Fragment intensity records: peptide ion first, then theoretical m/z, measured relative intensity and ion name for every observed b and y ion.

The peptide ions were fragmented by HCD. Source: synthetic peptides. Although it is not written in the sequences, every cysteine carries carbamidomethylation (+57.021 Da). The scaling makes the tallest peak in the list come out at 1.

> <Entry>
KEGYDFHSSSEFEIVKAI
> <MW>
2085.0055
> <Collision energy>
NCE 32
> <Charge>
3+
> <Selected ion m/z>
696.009
mz | norm. int. | assignment
----- | ----- | -----
1267.523 | 0.021 | b_11+
1209.636 | 0.029 | y_11+
1138.480 | 0.011 | b_10+
1122.604 | 0.014 | y_10+
1051.448 | 0.017 | b_9+
1035.572 | 0.012 | y_9+
979.463 | 0.022 | y_17++
964.416 | 0.030 | b_8+
914.941 | 0.032 | y_16++
878.397 | 0.070 | b_15++
877.384 | 0.068 | b_7+
828.862 | 0.238 | b_14++
819.497 | 0.025 | y_7+
804.899 | 0.010 | y_14++
772.320 | 1.000 | b_13++
747.385 | 0.018 | y_13++
740.325 | 0.188 | b_6+
707.799 | 0.323 | b_12++
673.851 | 0.018 | y_12++
672.429 | 0.029 | y_6+
634.265 | 0.296 | b_11++
593.257 | 0.163 | b_5+
569.744 | 0.048 | b_10++
543.386 | 0.033 | y_5+
526.228 | 0.039 | b_9++
482.712 | 0.094 | b_8++
478.230 | 0.023 | b_4+
439.196 | 0.139 | b_7++
430.302 | 0.097 | y_4+
410.252 | 0.004 | y_7++
331.234 | 0.493 | y_3+
315.166 | 0.012 | b_3+
258.145 | 0.071 | b_2+
203.139 | 0.151 | y_2+
132.102 | 0.094 | y_1+

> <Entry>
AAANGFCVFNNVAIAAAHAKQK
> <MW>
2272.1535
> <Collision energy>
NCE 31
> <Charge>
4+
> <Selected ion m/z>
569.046
mz | norm. int. | assignment
----- | ----- | -----
1166.505 | 0.063 | b_11+
1052.462 | 0.050 | b_10+
1008.595 | 0.305 | y_10+
937.558 | 0.188 | y_9+
871.462 | 0.076 | y_16++
824.474 | 0.535 | y_8+
791.447 | 0.126 | y_15++
753.437 | 0.240 | y_7+
741.912 | 0.502 | y_14++
692.282 | 0.097 | b_7+
687.355 | 0.036 | y_19+++
682.399 | 0.148 | y_6+
668.378 | 0.341 | y_13++
611.362 | 0.322 | y_5+
611.357 | 0.322 | y_12++
581.310 | 0.042 | y_16+++
554.335 | 0.225 | y_11++
532.251 | 0.102 | b_6+
504.801 | 1.000 | y_10++
474.303 | 0.116 | y_4+
469.283 | 0.301 | y_9++
412.741 | 0.268 | y_8++
403.266 | 0.055 | y_3+
385.183 | 0.052 | b_5+
377.222 | 0.087 | y_7++
328.162 | 0.131 | b_4+
275.171 | 0.051 | y_2+
228.138 | 0.040 | y_6+++
214.119 | 0.154 | b_3+
147.113 | 0.275 | y_1+
143.081 | 0.268 | b_2+

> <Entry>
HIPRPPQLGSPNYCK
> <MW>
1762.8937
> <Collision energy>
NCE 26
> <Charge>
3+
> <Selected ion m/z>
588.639
mz | norm. int. | assignment
----- | ----- | -----
1260.604 | 0.015 | y_11+
813.925 | 0.067 | y_14++
809.401 | 0.020 | b_14++
757.383 | 1.000 | y_13++
729.386 | 0.028 | b_13++
708.856 | 0.007 | y_12++
681.302 | 0.011 | y_5+
647.854 | 0.023 | b_12++
630.806 | 0.009 | y_11++
584.250 | 0.007 | y_4+
542.307 | 0.007 | b_10++
470.207 | 0.011 | y_3+
413.738 | 0.006 | b_7++
307.143 | 0.029 | y_2+
251.150 | 0.350 | b_2+
147.113 | 0.021 | y_1+

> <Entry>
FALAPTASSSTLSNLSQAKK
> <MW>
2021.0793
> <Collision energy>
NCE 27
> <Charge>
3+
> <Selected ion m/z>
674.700
mz | norm. int. | assignment
----- | ----- | -----
1619.860 | 0.001 | y_16+
1522.807 | 0.003 | y_15+
1421.759 | 0.011 | y_14+
1350.722 | 0.019 | y_13+
1263.690 | 0.017 | y_12+
1176.658 | 0.015 | y_11+
1089.626 | 0.015 | y_10+
988.579 | 0.017 | y_9+
938.013 | 0.042 | y_19++
902.494 | 0.220 | y_18++
875.495 | 0.038 | y_8+
845.952 | 0.273 | y_17++
810.434 | 1.000 | y_16++
788.462 | 0.017 | y_7+
761.907 | 0.044 | y_15++
711.383 | 0.040 | y_14++
675.865 | 0.018 | y_13++
672.372 | 0.001 | b_7+
632.349 | 0.004 | y_12++
588.833 | 0.004 | y_11++
561.336 | 0.021 | y_5+
545.317 | 0.002 | y_10++
500.287 | 0.003 | b_5+
494.793 | 0.003 | y_9++
474.303 | 0.006 | y_4+
438.251 | 0.003 | y_8++
403.234 | 0.078 | b_4+
346.245 | 0.011 | y_3+
332.197 | 0.250 | b_3+
275.208 | 0.010 | y_2+
219.113 | 0.249 | b_2+
147.113 | 0.009 | y_1+

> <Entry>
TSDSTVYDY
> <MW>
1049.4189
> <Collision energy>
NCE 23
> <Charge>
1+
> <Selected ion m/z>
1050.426
mz | norm. int. | assignment
----- | ----- | -----
949.379 | 0.008 | y_8+
869.352 | 0.594 | b_8+
862.346 | 0.025 | y_7+
754.325 | 0.452 | b_7+
747.320 | 0.045 | y_6+
660.288 | 0.083 | y_5+
591.262 | 1.000 | b_6+
559.240 | 0.144 | y_4+
492.194 | 0.247 | b_5+
460.171 | 0.119 | y_3+
391.146 | 0.076 | b_4+
304.114 | 0.061 | b_3+
297.108 | 0.047 | y_2+
189.087 | 0.007 | b_2+
182.081 | 0.007 | y_1+